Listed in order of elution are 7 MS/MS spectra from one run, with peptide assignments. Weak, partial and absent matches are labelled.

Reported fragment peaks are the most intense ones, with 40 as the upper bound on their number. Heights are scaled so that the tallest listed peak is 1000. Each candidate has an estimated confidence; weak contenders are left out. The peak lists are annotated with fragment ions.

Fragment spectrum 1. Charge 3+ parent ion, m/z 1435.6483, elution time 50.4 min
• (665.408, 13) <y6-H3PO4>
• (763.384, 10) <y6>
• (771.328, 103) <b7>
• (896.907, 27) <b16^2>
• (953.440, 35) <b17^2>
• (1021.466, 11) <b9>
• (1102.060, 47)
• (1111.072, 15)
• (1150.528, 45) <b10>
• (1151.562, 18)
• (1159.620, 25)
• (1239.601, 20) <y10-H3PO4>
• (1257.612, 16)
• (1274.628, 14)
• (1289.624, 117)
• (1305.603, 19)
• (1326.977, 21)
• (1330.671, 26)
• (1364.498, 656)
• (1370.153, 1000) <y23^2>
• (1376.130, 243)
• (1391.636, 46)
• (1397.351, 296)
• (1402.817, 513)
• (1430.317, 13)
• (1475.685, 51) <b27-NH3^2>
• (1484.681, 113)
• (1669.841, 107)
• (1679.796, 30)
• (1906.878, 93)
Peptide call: DREGPTDHLESAC[Carbamidomethyl]PLNLPLQNNHTAADMYLS[Phospho]PVRS[Phospho]PK with an M+1 precursor
Confidence: unlikely
Also possible: DREGPTDHLESAC[Carbamidomethyl]PLNLPLQN[Deamidated]NHT[Phospho]AADMYLSPVRS[Phospho]PK (unlikely); DREGPTDHLESAC[Carbamidomethyl]PLNLPLQNNHT[Phospho]AADMYLSPVRS[Phospho]PK with an M+1 precursor (unlikely); DREGPTDHLESAC[Carbamidomethyl]PLNLPLQNN[Deamidated]HT[Phospho]AADMYLSPVRS[Phospho]PK (unlikely)

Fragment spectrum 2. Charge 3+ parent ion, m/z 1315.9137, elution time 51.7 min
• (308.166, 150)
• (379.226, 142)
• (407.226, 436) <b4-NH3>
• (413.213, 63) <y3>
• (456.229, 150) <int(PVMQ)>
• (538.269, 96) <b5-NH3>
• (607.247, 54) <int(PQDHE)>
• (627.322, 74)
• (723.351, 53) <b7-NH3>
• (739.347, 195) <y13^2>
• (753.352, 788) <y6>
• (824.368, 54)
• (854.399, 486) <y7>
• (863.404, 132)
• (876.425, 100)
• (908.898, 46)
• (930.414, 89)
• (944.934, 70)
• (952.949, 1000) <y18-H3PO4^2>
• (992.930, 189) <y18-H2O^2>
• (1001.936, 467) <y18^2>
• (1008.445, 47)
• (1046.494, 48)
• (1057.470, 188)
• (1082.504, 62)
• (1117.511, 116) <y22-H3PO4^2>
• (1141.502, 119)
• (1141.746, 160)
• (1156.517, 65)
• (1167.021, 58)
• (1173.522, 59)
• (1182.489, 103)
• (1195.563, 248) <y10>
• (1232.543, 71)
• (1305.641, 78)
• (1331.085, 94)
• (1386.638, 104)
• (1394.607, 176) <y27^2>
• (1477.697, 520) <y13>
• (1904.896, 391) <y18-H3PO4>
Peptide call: QVPVMQGTGMQGASIQGGSQPGGFS[Phospho]PGQNQVTPQDHEK with an M+1 precursor
Confidence: possible

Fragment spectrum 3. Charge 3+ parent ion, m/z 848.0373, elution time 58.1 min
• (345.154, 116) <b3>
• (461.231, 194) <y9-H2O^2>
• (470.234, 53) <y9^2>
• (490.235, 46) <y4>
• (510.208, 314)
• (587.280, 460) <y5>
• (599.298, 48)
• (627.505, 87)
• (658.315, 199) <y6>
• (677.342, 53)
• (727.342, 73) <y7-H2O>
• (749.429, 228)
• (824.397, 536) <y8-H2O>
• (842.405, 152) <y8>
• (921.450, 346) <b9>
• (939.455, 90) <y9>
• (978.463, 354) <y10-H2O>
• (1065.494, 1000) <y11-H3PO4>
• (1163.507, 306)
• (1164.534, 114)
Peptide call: NVMSAFGLTDDQVS[Phospho]GPPSAPAEDR with an M+1 precursor
Confidence: possible
Also possible: NVMSAFGLTDDQVSGPPS[Phospho]APAEDR with an M+1 precursor (possible)
Localization is not certain.
Protein: Protein TFG (TFG, Q92734); Protein's organism: Homo sapiens

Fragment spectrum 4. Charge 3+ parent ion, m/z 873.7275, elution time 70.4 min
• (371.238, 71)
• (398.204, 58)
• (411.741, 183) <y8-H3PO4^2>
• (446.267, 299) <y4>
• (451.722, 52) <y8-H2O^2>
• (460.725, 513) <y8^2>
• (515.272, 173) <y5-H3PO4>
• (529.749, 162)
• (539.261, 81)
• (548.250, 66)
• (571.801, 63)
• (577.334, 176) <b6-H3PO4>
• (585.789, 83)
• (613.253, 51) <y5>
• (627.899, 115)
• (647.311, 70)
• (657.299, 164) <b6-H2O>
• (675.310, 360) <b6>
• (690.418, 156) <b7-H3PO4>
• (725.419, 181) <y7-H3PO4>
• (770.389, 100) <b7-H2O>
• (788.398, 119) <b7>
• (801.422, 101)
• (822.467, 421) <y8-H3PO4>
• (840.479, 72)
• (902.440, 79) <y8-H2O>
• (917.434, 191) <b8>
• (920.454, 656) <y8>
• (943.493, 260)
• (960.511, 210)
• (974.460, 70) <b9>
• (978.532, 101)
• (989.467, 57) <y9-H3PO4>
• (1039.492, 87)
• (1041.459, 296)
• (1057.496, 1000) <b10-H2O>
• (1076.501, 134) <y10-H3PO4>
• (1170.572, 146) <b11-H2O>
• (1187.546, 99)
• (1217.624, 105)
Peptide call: TPS[Phospho]PLVLEGTIEQSS[Phospho]PPLS[Phospho]PTTK
Confidence: possible
Also possible: TPS[Phospho]PLVLEGTIEQS[Phospho]SPPLS[Phospho]PTTK (unlikely); T[Phospho]PSPLVLEGTIEQSS[Phospho]PPLS[Phospho]PTTK (unlikely)
Localization is not certain.

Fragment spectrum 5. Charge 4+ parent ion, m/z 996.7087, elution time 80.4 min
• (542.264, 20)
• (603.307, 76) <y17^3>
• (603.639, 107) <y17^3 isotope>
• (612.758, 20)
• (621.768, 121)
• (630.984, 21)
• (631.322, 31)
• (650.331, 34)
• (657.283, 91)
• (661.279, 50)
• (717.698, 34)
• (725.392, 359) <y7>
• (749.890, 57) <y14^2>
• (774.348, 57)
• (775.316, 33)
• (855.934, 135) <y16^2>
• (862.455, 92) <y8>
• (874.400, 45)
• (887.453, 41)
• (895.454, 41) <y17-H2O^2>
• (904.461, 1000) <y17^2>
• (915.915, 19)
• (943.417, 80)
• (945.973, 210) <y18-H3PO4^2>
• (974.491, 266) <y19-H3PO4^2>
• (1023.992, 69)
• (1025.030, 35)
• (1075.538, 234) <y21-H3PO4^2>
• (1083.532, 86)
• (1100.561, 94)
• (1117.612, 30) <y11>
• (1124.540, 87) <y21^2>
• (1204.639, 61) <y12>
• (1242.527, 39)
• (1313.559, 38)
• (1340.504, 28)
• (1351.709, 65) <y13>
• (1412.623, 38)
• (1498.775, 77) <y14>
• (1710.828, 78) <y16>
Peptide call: LLPNGDYLNVS[Phospho]PSDAVTTGT[Phospho]PPDFFSAALHPGGEPLR with an M+1 precursor
Confidence: possible
Also possible: LLPNGDY[Phospho]LNVSPSDAVTTGT[Phospho]PPDFFSAALHPGGEPLR with an M+1 precursor (unlikely); LLPNGDYLNVSPS[Phospho]DAVTTGT[Phospho]PPDFFSAALHPGGEPLR with an M+1 precursor (unlikely)
Localization is not certain.
Protein: Insulin receptor substrate 2 (IRS2, Q9Y4H2); Protein's organism: Homo sapiens

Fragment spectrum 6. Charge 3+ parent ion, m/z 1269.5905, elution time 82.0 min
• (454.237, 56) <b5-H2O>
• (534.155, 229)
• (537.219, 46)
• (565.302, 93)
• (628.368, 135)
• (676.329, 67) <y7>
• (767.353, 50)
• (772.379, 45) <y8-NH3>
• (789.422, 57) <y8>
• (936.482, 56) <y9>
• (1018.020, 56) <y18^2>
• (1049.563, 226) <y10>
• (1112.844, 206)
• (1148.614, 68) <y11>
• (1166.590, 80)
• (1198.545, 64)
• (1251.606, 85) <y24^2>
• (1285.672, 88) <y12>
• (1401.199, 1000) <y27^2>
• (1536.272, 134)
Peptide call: EAGLTPS[Phospho]PGDPMAGGGPQANPDYLFHVIFLGDSNVGK with an M+1 precursor
Confidence: possible
Also possible: EAGLT[Phospho]PSPGDPMAGGGPQANPDYLFHVIFLGDSNVGK with an M+1 precursor (unlikely)
Localization is not certain.
Protein: Ras-related protein Rab-44 (RAB44, Q7Z6P3); Protein's organism: Homo sapiens

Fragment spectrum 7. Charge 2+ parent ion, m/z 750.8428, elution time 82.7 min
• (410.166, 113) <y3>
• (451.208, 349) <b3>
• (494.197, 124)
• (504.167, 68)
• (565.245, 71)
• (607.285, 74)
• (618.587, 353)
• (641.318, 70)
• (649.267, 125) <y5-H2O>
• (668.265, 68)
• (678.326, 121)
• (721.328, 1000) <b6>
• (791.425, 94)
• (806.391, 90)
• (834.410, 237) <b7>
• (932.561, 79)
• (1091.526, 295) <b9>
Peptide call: [Carbamyl]-LFM[Oxidation]AQALQEYNN
Confidence: unlikely

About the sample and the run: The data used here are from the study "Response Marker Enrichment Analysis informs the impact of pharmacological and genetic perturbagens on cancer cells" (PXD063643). The sample was taken from Homo sapiens. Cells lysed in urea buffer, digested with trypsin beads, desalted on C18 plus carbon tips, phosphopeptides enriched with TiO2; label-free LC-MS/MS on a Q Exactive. Proteins were proteolysed with trypsin. Run on Q Exactive.